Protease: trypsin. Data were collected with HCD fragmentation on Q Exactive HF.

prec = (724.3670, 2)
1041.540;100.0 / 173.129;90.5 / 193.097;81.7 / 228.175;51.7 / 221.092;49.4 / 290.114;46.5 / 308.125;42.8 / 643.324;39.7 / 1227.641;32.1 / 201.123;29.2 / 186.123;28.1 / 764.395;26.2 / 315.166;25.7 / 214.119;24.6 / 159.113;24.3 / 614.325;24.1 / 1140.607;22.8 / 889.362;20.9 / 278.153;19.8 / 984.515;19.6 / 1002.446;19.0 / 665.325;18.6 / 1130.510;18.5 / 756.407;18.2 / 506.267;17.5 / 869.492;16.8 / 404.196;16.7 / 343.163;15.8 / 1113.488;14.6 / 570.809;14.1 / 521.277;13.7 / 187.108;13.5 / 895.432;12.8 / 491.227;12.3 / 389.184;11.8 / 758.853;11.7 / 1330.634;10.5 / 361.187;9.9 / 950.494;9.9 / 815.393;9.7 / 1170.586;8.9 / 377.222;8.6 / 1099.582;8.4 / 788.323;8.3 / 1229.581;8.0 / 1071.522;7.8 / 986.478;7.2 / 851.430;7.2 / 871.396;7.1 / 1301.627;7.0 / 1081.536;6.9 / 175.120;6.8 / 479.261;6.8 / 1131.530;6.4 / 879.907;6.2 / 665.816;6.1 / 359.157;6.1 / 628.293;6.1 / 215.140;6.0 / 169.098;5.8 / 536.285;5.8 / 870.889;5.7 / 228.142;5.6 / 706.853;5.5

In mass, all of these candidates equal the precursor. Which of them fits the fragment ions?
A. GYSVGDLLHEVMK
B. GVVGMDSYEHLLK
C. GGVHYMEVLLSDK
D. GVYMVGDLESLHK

A.

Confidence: 0.99
Peak annotations:
159.113: internal SV-CO
169.098: internal SV-H2O
187.108: internal SV
193.097: a2
221.092: b2
278.153: y2
290.114: b3-H2O
308.125: b3
359.157: internal SVGD
377.222: y3
389.184: b4-H2O
479.261: internal DLLH
506.267: y4
521.277: y9^2
570.809: y10^2
614.325: y11^2
643.324: y5
756.407: y6
869.492: y7
984.515: y8
1041.540: y9
1140.607: y10
1170.586: b11
1227.641: y11
1301.627: b12
Likely also present: TVNVELGETVQLTC(cam)HSPC(cam)K, charge 3, m/z 724.69; its peaks: b2 201.123, b3 315.166, y3 404.196, y4 491.227, y6 788.323, y7 889.362, y8 1002.446, y9 1130.510, y10 1229.581, y11 1330.634